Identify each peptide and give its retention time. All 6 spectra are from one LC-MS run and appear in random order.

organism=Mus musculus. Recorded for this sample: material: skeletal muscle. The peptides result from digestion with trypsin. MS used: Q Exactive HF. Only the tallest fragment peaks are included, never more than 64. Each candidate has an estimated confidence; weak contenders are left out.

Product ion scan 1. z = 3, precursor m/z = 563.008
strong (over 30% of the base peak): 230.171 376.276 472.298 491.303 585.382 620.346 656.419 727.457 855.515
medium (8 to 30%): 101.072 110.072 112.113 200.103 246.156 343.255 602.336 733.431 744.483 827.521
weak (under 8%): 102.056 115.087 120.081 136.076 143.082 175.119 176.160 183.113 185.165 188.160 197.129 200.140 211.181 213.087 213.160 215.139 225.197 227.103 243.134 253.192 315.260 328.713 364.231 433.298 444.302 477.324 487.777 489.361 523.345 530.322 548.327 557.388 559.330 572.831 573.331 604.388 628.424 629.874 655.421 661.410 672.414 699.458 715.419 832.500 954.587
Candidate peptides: {"(tmt)-LELAAQVLEDK(tmt)": "99%"}
Matched peaks:
376.276 y1
491.303 y2
246.156 y2^2+
620.346 y3
733.431 y4
832.500 y5
343.255 b1
472.298 b2
585.382 b3
656.419 b4
727.457 b5
855.515 b6
954.587 b7
602.336 y3-H2O
715.419 y4-H2O
315.260 a1
444.302 a2
557.388 a3
628.424 a4
699.458 a5
827.521 a6
115.087 int(AA-CO)
143.082 int(AA)
185.165 int(VL-CO)
200.103 int(AQ)
213.160 int(VL)
215.139 int(EL-CO)
243.134 int(EL)
101.072 immonium Q
102.056 immonium E
230.171 cleaved tag
RT: 84.3 min

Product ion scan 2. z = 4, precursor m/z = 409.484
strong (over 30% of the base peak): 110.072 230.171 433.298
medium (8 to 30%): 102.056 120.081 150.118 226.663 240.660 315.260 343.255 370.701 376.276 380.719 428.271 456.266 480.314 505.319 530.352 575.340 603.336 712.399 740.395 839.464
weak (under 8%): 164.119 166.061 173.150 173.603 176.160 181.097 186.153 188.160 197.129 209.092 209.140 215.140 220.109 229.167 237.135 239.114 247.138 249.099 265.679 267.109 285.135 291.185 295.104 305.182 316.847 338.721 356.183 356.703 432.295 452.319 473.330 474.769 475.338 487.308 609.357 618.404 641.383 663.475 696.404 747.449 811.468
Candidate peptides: {"(tmt)-PEFHVHEPGK(tmt)": "99%"}
Matched peaks:
376.276 y1
433.298 y2
530.352 y3
265.679 y3^2+
456.266 b2
603.336 b3
740.395 b4
370.701 b4^2+
839.464 b5
641.383 y4-H2O
428.271 a2
575.340 a3
712.399 a4
811.468 a5
209.140 int(HV-CO)
237.135 int(HV)
239.114 int(HE-CO)
249.099 int(HE-H2O)
267.109 int(HE)
285.135 int(FH)
102.056 immonium E
110.072 immonium H
120.081 immonium F
230.171 cleaved tag
RT: 36.1 min

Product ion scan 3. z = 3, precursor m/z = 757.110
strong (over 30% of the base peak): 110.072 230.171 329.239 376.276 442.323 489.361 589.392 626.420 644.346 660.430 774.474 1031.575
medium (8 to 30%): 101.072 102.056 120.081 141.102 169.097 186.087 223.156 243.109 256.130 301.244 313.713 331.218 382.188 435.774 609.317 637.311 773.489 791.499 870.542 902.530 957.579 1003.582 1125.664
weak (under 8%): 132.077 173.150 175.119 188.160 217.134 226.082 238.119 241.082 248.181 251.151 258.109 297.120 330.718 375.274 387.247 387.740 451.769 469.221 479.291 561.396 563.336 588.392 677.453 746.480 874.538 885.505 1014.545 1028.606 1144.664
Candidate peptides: {"(tmt)-VLFANQEIPASPFHIK(tmt)": "99%"}
Matched peaks:
376.276 y1
489.361 y2
626.420 y3
313.713 y3^2+
773.489 y4
387.247 y4^2+
870.542 y5
435.774 y5^2+
957.579 y6
479.291 y6^2+
1028.606 y7
1125.664 y8
563.336 y8^2+
329.239 b1
442.323 b2
589.392 b3
660.430 b4
774.474 b5
902.530 b6
1031.575 b7
1144.664 b8
885.505 b6-NH3
1014.545 b7-NH3
301.244 a1
561.396 a3
746.480 a5
874.538 a6
1003.582 a7
141.102 int(PA-CO)
169.097 int(PA)
186.087 int(AN)
223.156 int(HI-CO)
238.119 int(PAS-H2O)
243.109 int(NQ)
251.151 int(HI)
256.130 int(PAS)
258.109 int(QE)
382.188 int(PFH)
469.221 int(SPFH)
637.311 int(PASPFH)
101.072 immonium Q
102.056 immonium E
110.072 immonium H
120.081 immonium F
230.171 cleaved tag
RT: 76.4 min

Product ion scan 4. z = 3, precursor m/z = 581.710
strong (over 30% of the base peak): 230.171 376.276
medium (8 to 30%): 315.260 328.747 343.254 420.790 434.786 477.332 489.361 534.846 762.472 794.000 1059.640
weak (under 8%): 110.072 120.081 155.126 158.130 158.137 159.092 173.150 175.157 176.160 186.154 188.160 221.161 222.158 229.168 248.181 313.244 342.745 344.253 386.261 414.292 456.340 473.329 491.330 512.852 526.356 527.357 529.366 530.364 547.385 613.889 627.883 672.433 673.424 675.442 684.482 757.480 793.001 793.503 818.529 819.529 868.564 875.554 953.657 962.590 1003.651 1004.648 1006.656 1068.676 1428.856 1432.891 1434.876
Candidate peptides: {"(tmt)-PK(tmt)PSISWLK(tmt)": "99%"}
Matched peaks:
376.276 y1
489.361 y2
675.442 y3
762.472 y4
875.554 y5
962.590 y6
1059.640 y7
684.482 b2
342.745 b2^2+
868.564 b4
434.786 b4^2+
491.330 b5^2+
1068.676 b6
534.846 b6^2+
627.883 b7^2+
159.092 immonium W
230.171 cleaved tag
RT: 56.9 min

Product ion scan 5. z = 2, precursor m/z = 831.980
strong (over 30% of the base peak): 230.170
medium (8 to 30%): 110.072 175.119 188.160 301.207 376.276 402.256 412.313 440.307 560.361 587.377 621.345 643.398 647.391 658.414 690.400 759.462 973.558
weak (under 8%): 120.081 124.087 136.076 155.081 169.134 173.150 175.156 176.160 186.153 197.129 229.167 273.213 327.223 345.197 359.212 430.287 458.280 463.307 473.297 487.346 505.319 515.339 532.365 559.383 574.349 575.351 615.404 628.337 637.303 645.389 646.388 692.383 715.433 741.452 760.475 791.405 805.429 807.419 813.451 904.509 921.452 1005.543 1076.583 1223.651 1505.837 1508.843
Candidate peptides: {"(tmt)-PIFATVDGQEK(tmt)": "99%"}
Matched peaks:
376.276 y1
505.319 y2
690.400 y4
805.429 y5
1005.543 y7
1076.583 y8
1223.651 y9
327.223 b1
440.307 b2
587.377 b3
658.414 b4
759.462 b5
973.558 b7
741.452 b5-H2O
412.313 a2
559.383 a3
120.081 immonium F
230.170 cleaved tag
RT: 56.8 min

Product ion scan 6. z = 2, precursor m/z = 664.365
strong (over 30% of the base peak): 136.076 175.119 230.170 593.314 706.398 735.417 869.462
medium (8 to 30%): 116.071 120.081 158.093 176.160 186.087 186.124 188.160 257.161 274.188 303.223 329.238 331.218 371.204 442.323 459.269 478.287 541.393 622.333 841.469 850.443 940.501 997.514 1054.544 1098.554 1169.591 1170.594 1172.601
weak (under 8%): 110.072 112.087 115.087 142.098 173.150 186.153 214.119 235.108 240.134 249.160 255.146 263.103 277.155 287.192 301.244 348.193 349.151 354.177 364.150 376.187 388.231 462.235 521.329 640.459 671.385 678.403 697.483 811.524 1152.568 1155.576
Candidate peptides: {"(tmt)-TFDLYANVR": "99%"}
Matched peaks:
175.119 y1
274.188 y2
388.231 y3
459.269 y4
622.333 y5
735.417 y6
850.443 y7
997.514 y8
331.218 b1
478.287 b2
593.314 b3
706.398 b4
869.462 b5
940.501 b6
1054.544 b7
158.093 y1-NH3
257.161 y2-NH3
371.204 y3-NH3
303.223 a1
678.403 a4
841.469 a5
186.087 int(AN)
186.124 int(NV-CO)
214.119 int(NV)
235.108 int(YA)
249.160 int(LY-CO)
263.103 int(FD)
277.155 int(LY)
348.193 int(LYA)
349.151 int(YAN)
376.187 int(FDL)
462.235 int(LYAN)
112.087 immonium R-NH3
120.081 immonium F
136.076 immonium Y
230.170 cleaved tag
RT: 54.0 min